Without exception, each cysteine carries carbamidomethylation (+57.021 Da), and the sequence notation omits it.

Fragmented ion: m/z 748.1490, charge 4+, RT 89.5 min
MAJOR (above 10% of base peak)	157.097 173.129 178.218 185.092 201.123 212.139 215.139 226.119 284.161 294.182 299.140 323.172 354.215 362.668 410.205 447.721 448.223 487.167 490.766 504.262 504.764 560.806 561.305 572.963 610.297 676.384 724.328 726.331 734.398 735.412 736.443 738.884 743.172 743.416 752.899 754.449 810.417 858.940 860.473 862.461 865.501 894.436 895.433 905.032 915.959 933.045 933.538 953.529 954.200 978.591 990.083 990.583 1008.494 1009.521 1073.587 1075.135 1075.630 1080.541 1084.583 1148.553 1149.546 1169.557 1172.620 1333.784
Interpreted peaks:
- 1073.59: y10
- 752.90: y14(2+)
- 810.42: y15(2+)
- 858.94: y16(2+)
- 572.96: y16(3+)
- 915.96: y17(2+)
- 734.40: b13-H2O(2+)
- 215.14: a2
Candidates, best first:
  ELIKAIQLSYNPDESSKPNTIDTATLK (confidence 60%)

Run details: Species of origin: Macaca mulatta. The sample: material: depleted plasma; health: cortical injury of primary motor cortex; time: 14 days after injury (before second infusion). Proteins were digested with trypsin. Spectra from Orbitrap Fusion Lumos, fragmentation method HCD.